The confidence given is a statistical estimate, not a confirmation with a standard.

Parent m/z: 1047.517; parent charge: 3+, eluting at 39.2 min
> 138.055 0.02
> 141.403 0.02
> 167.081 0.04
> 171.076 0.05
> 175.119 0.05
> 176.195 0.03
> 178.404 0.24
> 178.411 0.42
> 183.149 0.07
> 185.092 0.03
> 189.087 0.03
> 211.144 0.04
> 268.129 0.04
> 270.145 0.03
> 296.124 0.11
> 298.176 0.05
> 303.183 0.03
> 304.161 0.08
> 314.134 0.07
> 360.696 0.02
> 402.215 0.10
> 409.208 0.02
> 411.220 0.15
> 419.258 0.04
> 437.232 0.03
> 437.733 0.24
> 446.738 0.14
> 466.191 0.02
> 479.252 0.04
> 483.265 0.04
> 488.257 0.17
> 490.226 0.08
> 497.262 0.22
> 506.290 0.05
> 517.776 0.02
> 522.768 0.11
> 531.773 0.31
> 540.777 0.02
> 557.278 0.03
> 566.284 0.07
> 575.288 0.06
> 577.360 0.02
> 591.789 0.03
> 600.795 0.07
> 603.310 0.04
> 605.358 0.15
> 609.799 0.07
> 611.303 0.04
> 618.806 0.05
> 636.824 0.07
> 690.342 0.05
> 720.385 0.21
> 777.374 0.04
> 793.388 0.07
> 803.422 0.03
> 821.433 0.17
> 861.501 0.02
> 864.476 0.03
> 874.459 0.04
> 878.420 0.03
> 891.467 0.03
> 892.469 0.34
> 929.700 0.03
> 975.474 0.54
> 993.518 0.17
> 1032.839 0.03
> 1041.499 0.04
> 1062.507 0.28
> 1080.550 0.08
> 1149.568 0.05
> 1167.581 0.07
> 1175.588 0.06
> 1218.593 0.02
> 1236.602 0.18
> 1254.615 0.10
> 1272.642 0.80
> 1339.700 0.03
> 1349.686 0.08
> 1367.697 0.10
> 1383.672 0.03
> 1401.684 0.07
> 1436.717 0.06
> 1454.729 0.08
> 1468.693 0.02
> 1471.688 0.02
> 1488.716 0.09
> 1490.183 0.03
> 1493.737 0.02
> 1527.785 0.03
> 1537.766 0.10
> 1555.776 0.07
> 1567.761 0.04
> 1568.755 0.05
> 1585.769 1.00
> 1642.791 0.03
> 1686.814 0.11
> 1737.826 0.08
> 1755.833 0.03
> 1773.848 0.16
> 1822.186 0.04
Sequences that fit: {"[TMTpro]-NSVDTATSSSLSTPSEPLSPTSSLGEER": "near certain"}
Mods: a TMTpro tag on the N-terminus; Molecular formula: C123[13C]7H215N33[15N]2O54; Calculated mass: 3139.5329 Da; Backbone bonds with an ion: 26 of 27; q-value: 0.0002; Organism: Homo sapiens; Neutral mass: 3139.529 Da
What each peak is: y1+ +R 175.119 | y2+ +E 304.161 | y4+ +GE 490.226 | y5+ +L 603.310 | y6+ +S 690.342 | y7+ +S 777.374 | y8+ +T 878.420 | y9+ +P 975.474 | y10+ +S 1062.507 | y11+ +L 1175.588 | y12+ +P 1272.642 | y12++ 636.824 | y13+ +E 1401.684 | y14+ +S 1488.716 | y15+ +P 1585.769 | y15++ 793.388 | y16+ +T 1686.814 | y17+ +S 1773.848 | b1+ +[TMTpro]-N 419.258 | b2+ +S 506.290 | b3+ +V 605.358 | b4+ +D 720.385 | b5+ +T 821.433 | b6+ +A 892.469 | b7+ +T 993.518 | b8+ +S 1080.550 | b9+ +S 1167.581 | b10+ +S 1254.615 | b11+ +L 1367.697 | b12+ +S 1454.729 | b13+ +T 1555.776 | y13-H2O+ 1383.672 | y14-NH3+ 1471.688 | y15-H2O+ 1567.761 | y15-NH3+ 1568.755 | y17-H2O+ 1755.833 | b5-H2O+ 803.422 | b6-H2O+ 874.459 | b9-H2O+ 1149.568 | b10-H2O+ 1236.602 | b11-H2O+ 1349.686 | b12-H2O+ 1436.717 | b13-H2O+ 1537.766 | a3+ 577.360 | a6+ 864.476 | a11+ 1339.700 | a13+ 1527.785 | int PS-H2O 167.081 | int TS-H2O 171.076 | int PL-CO 183.149 | int PS 185.092 | int TS 189.087 | int PL 211.144 | int PSE-H2O 296.124 | int PLS 298.176 | int PSE 314.134 | int PSEPLS 611.303

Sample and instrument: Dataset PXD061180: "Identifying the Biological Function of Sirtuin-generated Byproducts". Sample from Homo sapiens. Recorded for this sample: strain: HCT116; material: cell lysate; extract: soluble fraction after 48-58 °C heat gradient; multiplexed treatments: water control, O-acetyl-ADP-ribose, ADP-ribose, nicotinamide, NAD, AMP (1 mM each). Proteolysis: trypsin. The peptide ions were fragmented by HCD; the mass spectrometer was Orbitrap Fusion Lumos.